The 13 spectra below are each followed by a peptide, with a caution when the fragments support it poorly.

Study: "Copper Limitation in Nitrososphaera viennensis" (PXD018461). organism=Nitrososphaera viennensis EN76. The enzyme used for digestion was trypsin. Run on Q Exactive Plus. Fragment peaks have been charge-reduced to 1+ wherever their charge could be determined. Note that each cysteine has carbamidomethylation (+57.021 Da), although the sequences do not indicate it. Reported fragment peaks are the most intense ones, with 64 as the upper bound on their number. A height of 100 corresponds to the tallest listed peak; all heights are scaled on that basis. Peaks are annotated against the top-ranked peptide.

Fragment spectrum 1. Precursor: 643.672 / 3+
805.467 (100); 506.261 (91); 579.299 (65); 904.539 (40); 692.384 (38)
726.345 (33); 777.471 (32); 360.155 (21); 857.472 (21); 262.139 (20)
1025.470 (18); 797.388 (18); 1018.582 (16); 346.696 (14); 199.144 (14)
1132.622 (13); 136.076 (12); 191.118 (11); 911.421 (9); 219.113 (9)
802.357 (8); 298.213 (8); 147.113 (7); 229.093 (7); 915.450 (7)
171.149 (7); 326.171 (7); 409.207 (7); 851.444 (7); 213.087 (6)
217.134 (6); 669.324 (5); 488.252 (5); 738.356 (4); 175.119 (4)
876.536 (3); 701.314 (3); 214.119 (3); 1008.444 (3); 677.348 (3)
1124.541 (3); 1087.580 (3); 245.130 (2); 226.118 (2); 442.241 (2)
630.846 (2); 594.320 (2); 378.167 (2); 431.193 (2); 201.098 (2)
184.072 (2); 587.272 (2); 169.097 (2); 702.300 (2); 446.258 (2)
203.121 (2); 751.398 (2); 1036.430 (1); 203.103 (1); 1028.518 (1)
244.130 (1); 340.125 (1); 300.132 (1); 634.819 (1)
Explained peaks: 147.113 y1 +K, 262.139 y2 +D, 409.207 y3 +F, 506.261 y4 +P, 669.324 y5 +Y, 726.345 y6 +G, 797.388 y7 +A, 911.421 y8 +N, 1025.470 y9 +N, 1124.541 y10 +V, 579.299 b5, 692.384 b6 +I, 346.696 b6^2, 805.467 b7 +L, 904.539 b8 +V, 1018.582 b9 +N, 1132.622 b10 +N, 630.846 b12^2 +AG, 244.130 y2-H2O, 488.252 y4-H2O, 1008.444 y9-NH3, 446.258 b4-H2O, 777.471 a7, 876.536 a8, 201.098 int(NN-CO), 214.119 int(VN), 217.134 int(PF-CO), 229.093 int(NN), 245.130 int(PF), 300.132 int(NNA), 360.155 int(PFD), 442.241 int(GRID), 136.076 imm Y
Assignment: HGRIDILVNNAGYPFDK
Confidence: 0.99

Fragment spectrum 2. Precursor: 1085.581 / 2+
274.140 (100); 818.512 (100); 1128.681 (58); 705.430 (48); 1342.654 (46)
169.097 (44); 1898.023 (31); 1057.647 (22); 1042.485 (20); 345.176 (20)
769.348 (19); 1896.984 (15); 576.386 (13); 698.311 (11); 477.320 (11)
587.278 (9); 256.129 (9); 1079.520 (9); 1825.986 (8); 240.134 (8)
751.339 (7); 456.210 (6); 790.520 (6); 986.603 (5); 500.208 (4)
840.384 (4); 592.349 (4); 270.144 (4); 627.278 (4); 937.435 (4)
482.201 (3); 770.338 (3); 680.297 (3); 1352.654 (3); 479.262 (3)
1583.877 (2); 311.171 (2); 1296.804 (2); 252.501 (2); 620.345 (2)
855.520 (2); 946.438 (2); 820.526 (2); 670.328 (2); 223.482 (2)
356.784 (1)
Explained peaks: 274.140 y3 +PAS, 345.176 y4 +A, 587.278 y8, 1042.485 y13, 1352.654 y17, 477.320 b4, 576.386 b5 +V, 705.430 b6 +E, 818.512 b7 +I, 986.603 b9 +PA, 1057.647 b10 +A, 1128.681 b11 +A, 1583.877 b16, 1825.986 b20, 256.129 y3-H2O, 698.311 y9-H2O, 790.520 a7, 169.097 int(PA), 240.134 int(PAA), 270.144 int(PAT), 311.171 int(PAAA), 456.210 int(PATGE), 479.262 int(LHVE)
Assignment: ILLHVEIPAAAPATGEGGGAAPAS
Confidence: 0.90

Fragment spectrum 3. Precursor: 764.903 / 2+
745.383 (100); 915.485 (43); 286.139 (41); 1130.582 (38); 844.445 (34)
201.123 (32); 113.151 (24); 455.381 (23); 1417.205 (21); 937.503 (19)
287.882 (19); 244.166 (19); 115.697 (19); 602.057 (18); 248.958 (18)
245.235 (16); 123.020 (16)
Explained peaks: 244.166 y2 +PK, 745.383 y8, 844.445 y9 +V, 915.485 y10 +A, 1130.582 y13 +GGT, 286.139 b3 +EVG, 201.123 a2
Assignment: EVGLGGTAVGTGANTPK
Confidence: 0.90

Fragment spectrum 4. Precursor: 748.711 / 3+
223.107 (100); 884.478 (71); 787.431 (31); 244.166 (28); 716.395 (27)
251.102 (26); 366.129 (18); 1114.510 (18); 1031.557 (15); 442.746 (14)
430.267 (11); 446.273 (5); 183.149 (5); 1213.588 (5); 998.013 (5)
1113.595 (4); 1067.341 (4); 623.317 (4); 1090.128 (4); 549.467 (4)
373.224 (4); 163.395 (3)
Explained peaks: 244.166 y2 +PK, 716.395 y8, 787.431 y9 +A, 884.478 y10 +P, 442.746 y10^2, 1031.557 y11 +F, 251.102 b2 +SY, 366.129 b3 +D, 1114.510 b10, 1213.588 b11 +V, 1113.595 y12-NH3, 223.107 a2, 446.273 int(KAVF)
Assignment: SYDSYDALKAVFPAGTVSGAPK
Confidence: 0.90

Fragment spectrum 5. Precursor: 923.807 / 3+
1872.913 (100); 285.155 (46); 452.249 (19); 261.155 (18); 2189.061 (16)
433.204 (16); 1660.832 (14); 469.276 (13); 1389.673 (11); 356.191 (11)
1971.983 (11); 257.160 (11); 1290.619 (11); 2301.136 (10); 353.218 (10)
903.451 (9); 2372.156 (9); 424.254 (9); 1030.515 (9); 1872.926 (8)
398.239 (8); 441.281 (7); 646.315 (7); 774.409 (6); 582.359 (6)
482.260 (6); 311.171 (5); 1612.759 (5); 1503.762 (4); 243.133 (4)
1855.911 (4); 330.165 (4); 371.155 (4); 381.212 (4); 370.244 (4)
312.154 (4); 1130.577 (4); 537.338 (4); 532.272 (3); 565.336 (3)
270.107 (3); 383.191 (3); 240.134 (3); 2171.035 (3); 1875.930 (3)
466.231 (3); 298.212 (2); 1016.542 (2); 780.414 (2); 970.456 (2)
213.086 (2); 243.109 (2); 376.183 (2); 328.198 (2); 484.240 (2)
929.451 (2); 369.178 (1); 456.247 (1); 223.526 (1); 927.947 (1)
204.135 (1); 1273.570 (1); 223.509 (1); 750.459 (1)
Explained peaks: 204.135 y2 +GK, 261.155 y3 +G, 376.183 y4 +D, 433.204 y5 +G, 532.272 y6 +V, 646.315 y7 +N, 774.409 y8 +K, 903.451 y9 +E, 1016.542 y10 +I, 1130.577 y11 +N, 1290.619 y12 +C, 1389.673 y13 +V, 1660.832 y16 +GTL, 1872.913 y18 +PD, 1971.983 y19 +V, 2301.136 y22 +LES, 2372.156 y23 +A, 285.155 b3 +GNI, 398.239 b4 +L, 469.276 b5 +A, 582.359 b6 +L, 927.947 y18-H2O^2, 2171.035 y21-NH3, 381.212 b4-NH3, 452.249 b5-NH3, 565.336 b6-NH3, 257.160 a3, 370.244 a4, 441.281 a5, 213.086 int(PD), 243.133 int(LE), 270.107 int(PDG), 298.212 int(ILA), 312.154 int(VPD), 330.165 int(LES), 369.178 int(VPDG), 371.155 int(PDGT), 484.240 int(PDGTL)
Assignment: GNILALESVPDGTLVCNIEKNVGDGGK
Confidence: 0.98

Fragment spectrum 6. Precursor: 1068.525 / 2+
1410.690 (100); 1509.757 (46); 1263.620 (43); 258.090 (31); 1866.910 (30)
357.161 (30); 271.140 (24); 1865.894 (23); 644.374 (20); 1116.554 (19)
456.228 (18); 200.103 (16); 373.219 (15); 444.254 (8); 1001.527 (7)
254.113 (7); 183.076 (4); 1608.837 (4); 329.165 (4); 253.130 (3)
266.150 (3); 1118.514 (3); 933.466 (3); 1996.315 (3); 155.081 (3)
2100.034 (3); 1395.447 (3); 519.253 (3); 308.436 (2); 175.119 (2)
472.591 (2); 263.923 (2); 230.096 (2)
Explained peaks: 175.119 y1 +R, 373.219 y3 +PT, 444.254 y4 +A, 644.374 y6 +SI, 1001.527 y9 +EID, 1116.554 y10 +D, 1263.620 y11 +F, 1410.690 y12 +F, 1509.757 y13 +V, 1608.837 y14 +V, 1865.894 y16 +PC, 933.466 y16^2, 200.103 b2 +QA, 271.140 b3 +A, 183.076 b2-NH3, 253.130 b3-H2O, 254.113 b3-NH3, 230.096 int(PC-CO), 258.090 int(PC), 357.161 int(PCV), 456.228 int(PCVV), 1866.910 y16 isotope
Assignment: QAAPCVVFFDEIDSIAPTR
Confidence: 0.99

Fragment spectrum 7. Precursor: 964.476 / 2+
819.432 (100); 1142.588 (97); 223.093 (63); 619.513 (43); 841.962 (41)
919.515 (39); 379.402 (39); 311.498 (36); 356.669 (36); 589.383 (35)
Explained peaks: 819.432 y9, 1142.588 y12 +SHV
Assignment: SGVAENEVSHVSTGGGATLR
Confidence: 0.60
Other candidates: something unlisted [0.40]

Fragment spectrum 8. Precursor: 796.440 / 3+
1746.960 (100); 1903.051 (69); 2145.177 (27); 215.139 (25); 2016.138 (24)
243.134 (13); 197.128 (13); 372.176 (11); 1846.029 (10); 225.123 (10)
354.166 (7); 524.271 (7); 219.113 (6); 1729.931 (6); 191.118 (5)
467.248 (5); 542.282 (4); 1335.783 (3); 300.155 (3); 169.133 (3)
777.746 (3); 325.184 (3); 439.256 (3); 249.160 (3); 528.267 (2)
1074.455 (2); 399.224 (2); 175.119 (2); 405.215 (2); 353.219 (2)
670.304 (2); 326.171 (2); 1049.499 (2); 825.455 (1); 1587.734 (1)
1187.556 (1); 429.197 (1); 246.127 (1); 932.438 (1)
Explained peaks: 175.119 y1 +R, 1335.783 y11, 825.455 y14^2 +NAE, 1746.960 y15 +P, 1846.029 y16 +V, 1903.051 y17 +G, 2016.138 y18 +I, 2145.177 y19 +E, 243.134 b2 +EI, 372.176 b3 +E, 542.282 b5 +IG, 1729.931 y15-NH3, 225.123 b2-H2O, 354.166 b3-H2O, 467.248 b4-H2O, 524.271 b5-H2O, 215.139 a2, 169.133 int(VP-CO), 197.128 int(VP), 300.155 int(EIG), 399.224 int(EIGV)
Assignment: EIEIGVPNAEGRLEILQIHTR
Confidence: 0.90

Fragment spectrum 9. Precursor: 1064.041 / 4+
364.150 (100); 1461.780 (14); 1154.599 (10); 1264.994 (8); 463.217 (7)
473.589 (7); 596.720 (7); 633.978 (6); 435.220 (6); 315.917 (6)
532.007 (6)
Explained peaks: 364.150 b3 +AEY, 463.217 b4 +V
Assignment: AEYVPCTDDEAVEAFLTLSRLEGIIPALESSHAISHAIK
Confidence: 0.60
Other candidates: something unlisted [0.40]

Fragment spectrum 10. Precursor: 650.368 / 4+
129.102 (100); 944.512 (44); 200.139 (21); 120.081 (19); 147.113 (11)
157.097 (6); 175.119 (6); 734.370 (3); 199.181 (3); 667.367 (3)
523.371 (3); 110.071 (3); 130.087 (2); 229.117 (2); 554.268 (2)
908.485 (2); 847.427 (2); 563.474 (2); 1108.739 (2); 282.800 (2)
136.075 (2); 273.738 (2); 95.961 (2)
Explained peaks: -
Assignment: none found

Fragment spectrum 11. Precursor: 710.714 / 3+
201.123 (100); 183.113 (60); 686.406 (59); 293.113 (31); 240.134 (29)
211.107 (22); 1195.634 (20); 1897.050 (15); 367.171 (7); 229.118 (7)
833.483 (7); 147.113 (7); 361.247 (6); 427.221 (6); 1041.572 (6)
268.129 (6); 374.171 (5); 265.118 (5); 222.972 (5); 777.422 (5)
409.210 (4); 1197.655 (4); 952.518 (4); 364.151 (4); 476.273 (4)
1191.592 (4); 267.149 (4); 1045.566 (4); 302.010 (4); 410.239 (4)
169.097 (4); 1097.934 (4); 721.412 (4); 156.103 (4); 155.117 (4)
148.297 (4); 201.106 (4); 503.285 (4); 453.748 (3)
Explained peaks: 147.113 y1 +K, 361.247 y3 +TI, 476.273 y4 +D, 686.406 y6 +PI, 833.483 y7 +F, 1195.634 y11, 229.118 b2 +EV, 211.107 b2-H2O, 268.129 b3-H2O, 201.123 a2, 367.171 int(TQH), 427.221 int(PIDT)
Assignment: EVGGITQHIGASFFPIDTIK
Confidence: 0.90

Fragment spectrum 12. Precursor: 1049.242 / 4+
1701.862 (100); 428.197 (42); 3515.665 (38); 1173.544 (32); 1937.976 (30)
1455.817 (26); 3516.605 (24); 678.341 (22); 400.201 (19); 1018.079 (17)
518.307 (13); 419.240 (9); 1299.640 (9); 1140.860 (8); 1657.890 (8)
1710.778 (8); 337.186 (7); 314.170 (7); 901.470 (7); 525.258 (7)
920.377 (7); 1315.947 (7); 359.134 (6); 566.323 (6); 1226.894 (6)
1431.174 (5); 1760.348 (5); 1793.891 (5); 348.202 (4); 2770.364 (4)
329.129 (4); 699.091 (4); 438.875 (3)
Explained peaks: 566.323 y10^2, 1701.862 y15, 1937.976 y17 +HV, 3516.605 y31, 348.202 b3 +LHP, 419.240 b4 +A, 518.307 b5 +V, 678.341 b6 +C, 428.197 int(PAVC)
Assignment: LHPAVCPPYNADFDGDEMNLHVPQSEEARAEATLLMR
Confidence: 0.60
Other candidates: something unlisted [0.40]

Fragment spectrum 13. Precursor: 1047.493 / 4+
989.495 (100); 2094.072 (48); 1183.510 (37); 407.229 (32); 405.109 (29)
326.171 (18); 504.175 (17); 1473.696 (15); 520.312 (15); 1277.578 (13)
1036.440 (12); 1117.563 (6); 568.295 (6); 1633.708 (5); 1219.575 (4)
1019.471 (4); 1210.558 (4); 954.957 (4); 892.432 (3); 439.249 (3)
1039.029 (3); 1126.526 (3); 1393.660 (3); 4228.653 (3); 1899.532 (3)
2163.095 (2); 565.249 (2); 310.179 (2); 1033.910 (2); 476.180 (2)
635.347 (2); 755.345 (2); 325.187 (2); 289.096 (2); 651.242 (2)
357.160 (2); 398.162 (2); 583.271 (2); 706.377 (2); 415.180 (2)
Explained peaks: 310.179 y2 +YK, 407.229 y3 +P, 520.312 y4 +L, 635.347 y5 +D, 706.377 y6 +A, 892.432 y8 +GE, 989.495 y9 +P, 1117.563 y11 +GA, 1277.578 y12 +C, 1473.696 y14 +PV, 1633.708 y15 +C, 954.957 y17^2 +FK, 1019.471 y18^2 +E, 1126.526 y20^2 +TI, 405.109 b3 +CDE, 504.175 b4 +V, 651.242 b5 +F, 1036.440 b8 +QKE, 1183.510 b9 +F, 1393.660 b11 +PL, 1210.558 y22-NH3^2, 476.180 a4, 289.096 int(CGA), 326.171 int(PLD), 357.160 int(CPV), 415.180 int(DLEG), 568.295 int(PLDLE), 583.271 int(PGEADL)
Assignment: CDEVFQKEFPLDLEGQTIEFKCPVCGAPGEADLPYK
Confidence: 0.99